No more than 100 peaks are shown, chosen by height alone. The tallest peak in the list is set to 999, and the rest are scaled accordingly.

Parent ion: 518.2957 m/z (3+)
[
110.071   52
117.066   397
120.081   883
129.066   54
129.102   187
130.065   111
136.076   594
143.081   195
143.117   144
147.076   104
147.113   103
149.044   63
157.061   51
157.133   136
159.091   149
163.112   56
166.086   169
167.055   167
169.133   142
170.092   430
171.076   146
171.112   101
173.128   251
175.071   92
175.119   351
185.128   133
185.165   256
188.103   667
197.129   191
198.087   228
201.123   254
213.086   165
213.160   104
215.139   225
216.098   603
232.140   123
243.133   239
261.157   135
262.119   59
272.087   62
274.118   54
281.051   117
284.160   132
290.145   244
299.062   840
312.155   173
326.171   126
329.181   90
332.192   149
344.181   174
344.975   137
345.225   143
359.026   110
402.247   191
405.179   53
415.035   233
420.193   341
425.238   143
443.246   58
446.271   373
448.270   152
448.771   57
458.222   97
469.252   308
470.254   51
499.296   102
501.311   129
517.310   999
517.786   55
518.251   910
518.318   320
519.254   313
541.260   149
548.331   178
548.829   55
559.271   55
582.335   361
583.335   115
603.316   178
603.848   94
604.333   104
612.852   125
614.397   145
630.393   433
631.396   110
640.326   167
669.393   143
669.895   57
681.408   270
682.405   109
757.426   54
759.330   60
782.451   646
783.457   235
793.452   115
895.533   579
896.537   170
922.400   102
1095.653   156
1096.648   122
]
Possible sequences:
- (cam)-SALETVLTVLHAGGK | toss-up, 55%
Interpreted peaks: 188.10 [a2]; 782.45 [y8]; 216.10 [b2]; 895.53 [y9]; 117.07 [a1]; 582.34 [y6]; 469.25 [y5]; 681.41 [y7]; 783.46 [y8 M+1]; 198.09 [b2-H2O]; 129.10 [y1-H2O]; 548.33 [y11^2]; 344.18 [int(LET)]; 896.54 [y9 M+1]; 640.33 [b6-H2O]; 1095.65 [y11]; 448.27 [y9^2]; 541.26 [b5-H2O]; 332.19 [y4]; 669.39 [y13^2]; 261.16 [y3]; 326.17 [int(LET-H2O)]; 612.85 [y12^2]; 1096.65 [y11 M+1]; 583.34 [y6 M+1]; 682.41 [y7 M+1]; 604.33 [y12-NH3^2]; 147.11 [y1]; 458.22 [b4]; 603.85 [y12-H2O^2]; 329.18 [b3]; 448.77 [y9^2 M+1]; 669.90 [y13^2 M+1]; 559.27 [b5]; 548.83 [y11^2 M+1]; 110.07 [immonium H]; 470.25 [y5 M+1]

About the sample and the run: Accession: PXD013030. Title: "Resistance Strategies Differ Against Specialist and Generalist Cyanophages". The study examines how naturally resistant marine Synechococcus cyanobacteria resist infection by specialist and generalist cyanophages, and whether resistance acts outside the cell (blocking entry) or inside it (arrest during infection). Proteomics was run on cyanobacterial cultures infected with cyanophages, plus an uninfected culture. Recorded for this sample: organism: Synechococcus; treatment: cyanophage infection. Protease: trypsin. The measurements used Q Exactive as the mass spectrometer and HCD for fragmentation.